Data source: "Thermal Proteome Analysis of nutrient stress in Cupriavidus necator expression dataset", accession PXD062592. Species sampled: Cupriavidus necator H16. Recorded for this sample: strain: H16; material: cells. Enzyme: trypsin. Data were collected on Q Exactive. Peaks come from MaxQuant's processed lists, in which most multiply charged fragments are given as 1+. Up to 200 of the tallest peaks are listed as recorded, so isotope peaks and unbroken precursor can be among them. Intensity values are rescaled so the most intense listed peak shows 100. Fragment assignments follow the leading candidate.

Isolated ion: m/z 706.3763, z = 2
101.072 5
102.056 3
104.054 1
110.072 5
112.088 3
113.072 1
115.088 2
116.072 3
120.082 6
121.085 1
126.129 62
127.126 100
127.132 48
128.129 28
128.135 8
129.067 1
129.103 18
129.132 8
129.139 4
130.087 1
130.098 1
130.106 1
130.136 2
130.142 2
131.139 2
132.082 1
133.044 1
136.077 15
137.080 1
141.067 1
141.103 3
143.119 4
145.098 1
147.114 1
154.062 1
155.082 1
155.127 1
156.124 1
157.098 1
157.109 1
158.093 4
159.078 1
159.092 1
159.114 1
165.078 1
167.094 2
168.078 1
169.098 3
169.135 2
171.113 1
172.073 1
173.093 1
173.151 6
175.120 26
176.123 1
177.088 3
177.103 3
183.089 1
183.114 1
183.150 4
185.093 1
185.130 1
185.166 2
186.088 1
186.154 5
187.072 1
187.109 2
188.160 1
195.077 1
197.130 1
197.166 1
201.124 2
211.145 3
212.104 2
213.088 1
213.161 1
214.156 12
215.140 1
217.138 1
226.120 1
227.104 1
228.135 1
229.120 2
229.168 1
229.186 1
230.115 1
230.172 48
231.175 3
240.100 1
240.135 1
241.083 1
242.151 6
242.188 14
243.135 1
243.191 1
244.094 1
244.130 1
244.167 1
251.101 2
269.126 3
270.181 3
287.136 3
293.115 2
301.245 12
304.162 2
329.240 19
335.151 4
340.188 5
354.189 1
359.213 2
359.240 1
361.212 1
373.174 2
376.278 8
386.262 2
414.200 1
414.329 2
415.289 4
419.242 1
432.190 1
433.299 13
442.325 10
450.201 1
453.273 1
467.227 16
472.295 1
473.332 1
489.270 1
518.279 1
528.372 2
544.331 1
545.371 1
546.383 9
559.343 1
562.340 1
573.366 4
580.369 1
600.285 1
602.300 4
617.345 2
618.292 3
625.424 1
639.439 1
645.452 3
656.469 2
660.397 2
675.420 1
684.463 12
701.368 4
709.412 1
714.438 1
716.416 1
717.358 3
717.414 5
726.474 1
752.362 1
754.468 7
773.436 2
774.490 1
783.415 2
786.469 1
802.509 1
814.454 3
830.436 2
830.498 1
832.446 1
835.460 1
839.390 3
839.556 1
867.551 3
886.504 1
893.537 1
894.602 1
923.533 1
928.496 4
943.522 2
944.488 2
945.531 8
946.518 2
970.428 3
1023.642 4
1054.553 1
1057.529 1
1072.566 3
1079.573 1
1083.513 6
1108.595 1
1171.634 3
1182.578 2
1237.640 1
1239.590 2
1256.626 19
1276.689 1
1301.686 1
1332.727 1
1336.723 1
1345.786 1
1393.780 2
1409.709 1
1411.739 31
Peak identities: 102.056 (imm. E), 104.054 (imm. M), 112.088 (imm. R-NH3), 126.129 (reporter), 127.126 (reporter), 127.132 (reporter), 128.129 (reporter), 128.135 (reporter), 129.132 (reporter), 129.139 (reporter), 130.136 (reporter), 130.142 (reporter), 131.139 (reporter), 136.077 (imm. Y), 137.080 (imm. Y 13C), 157.109 (y1-H2O+), 158.093 (y1-NH3+), 175.120 (y1+), 176.123 (y1+ 13C), 230.172 (whole tag), 231.175 (whole tag 13C), 287.136 (y2-NH3+), 301.245 (a1+), 304.162 (y2+), 329.240 (b1+), 373.174 (int SGLD), 414.329 (a2+), 442.325 (b2+), 450.201 (y3-NH3+), 467.227 (y3+), 545.371 (a3+), 573.366 (b3+), 660.397 (b4+), 717.414 (b5+), 752.362 (y6+), 802.509 (a6+), 830.498 (b6+), 839.390 (y7+), 945.531 (b7+), 970.428 (y8+), 1083.513 (y9+), 1108.595 (b8+), 1237.640 (b9+)
Assignment: [+229.1629]-VLMSGLDYER (almost certain)
Modified residues: a TMT 6/10/11-plex tag on the N-terminus
Monoisotopic mass: 1410.7380 Da
Backbone bonds with an ion: 9 of 9
Observed mass: 1410.738 Da